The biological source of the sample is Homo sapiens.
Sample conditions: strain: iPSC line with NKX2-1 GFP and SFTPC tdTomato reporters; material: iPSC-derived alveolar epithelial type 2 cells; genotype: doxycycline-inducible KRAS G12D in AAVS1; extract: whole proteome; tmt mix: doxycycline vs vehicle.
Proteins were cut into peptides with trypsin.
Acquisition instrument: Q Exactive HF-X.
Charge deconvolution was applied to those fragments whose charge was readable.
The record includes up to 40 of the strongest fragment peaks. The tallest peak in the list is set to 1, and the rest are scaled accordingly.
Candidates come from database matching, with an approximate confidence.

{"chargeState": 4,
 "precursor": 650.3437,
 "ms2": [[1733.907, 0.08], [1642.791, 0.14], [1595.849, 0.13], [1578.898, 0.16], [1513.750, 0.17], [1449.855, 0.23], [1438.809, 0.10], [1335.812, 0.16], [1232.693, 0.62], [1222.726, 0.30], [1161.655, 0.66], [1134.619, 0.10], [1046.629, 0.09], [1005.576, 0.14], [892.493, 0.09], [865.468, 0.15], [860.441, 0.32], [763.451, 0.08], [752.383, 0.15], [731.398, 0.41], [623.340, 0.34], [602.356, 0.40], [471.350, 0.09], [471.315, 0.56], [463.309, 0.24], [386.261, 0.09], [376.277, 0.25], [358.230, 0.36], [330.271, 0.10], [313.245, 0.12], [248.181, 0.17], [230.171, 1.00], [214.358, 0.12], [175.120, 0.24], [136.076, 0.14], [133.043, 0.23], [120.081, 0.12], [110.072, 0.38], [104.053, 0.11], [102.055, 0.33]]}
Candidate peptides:
* [TMT6plex]-QIMEEC[Carbamidomethyl]ENLK[TMT6plex]LEC[Carbamidomethyl]SK[TMT6plex] (confident)
Formula: C101[13C]12H191N24[15N]3O35S3
Monoisotopic mass: 2597.3472 Da
Bonds covered: 14 of 14
Protein: Thyroid receptor-interacting protein 11 (TRIP11, Q15643)
Location: 345-359
Taxon: Homo sapiens
Measured neutral mass: 2597.346 Da
Peak annotations: y1 +K[TMT6plex] 376.277; y2 +S 463.309; y3 +C[Carbamidomethyl] 623.340; y4 +E 752.383; y5 +L 865.468; y6 +K[TMT6plex] 1222.726; y7 +L 1335.812; y8 +N 1449.855; y9 +E 1578.898; b1 +[TMT6plex]-Q 358.230; b2 +I 471.315; b3 +M 602.356; b4 +E 731.398; b5 +E 860.441; b10 1733.907; int LK[TMT6plex] 471.350; imm E 102.055; imm M 104.053; imm C(cam) 133.043; whole tag 230.171